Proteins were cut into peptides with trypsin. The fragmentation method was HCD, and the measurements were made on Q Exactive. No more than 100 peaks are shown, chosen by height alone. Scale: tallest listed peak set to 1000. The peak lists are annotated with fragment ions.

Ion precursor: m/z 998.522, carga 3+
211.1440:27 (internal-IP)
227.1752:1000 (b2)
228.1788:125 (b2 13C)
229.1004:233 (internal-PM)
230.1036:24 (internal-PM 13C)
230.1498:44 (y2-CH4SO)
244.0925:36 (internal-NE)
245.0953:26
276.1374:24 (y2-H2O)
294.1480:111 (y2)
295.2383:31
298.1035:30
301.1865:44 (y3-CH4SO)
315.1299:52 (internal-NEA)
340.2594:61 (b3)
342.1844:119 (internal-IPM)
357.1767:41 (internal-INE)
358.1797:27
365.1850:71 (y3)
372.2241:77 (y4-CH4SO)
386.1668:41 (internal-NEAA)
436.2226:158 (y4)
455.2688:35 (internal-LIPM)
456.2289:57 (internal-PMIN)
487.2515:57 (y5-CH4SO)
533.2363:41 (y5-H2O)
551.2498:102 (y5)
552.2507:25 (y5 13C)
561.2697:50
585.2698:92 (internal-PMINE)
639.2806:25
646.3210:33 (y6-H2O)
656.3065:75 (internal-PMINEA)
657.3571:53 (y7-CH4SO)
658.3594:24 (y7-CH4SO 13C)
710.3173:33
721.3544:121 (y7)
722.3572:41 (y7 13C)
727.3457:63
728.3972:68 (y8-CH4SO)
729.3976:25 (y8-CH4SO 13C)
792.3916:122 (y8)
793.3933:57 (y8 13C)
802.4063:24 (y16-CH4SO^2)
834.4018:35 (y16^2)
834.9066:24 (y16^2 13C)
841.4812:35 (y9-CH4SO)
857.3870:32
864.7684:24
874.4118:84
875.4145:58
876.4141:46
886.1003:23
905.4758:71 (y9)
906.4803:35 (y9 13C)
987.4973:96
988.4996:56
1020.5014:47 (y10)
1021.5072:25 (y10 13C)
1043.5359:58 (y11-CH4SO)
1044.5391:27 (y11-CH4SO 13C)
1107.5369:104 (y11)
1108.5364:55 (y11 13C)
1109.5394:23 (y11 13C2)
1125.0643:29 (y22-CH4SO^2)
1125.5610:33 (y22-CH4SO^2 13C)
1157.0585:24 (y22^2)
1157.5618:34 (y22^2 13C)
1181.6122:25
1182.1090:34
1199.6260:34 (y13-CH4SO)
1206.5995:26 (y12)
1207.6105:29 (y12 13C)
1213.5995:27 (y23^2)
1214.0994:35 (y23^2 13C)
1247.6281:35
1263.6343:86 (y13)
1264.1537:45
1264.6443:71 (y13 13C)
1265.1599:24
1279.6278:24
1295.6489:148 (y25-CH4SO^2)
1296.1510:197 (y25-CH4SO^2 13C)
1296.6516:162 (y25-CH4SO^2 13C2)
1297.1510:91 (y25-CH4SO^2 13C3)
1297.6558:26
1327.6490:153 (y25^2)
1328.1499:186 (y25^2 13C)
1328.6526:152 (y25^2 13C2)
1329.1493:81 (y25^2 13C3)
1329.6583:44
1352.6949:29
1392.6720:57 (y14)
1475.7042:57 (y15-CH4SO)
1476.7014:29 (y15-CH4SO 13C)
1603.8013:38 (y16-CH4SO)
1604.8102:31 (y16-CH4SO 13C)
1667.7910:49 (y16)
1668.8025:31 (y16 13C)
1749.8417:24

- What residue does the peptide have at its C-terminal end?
  K = lysine.

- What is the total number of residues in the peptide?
  Residues: 28.

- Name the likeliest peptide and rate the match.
  ILIPMINEAAFIKM[+15.9949]EGVSDIAGIDAAM[+15.9949]K [almost certain, 99%]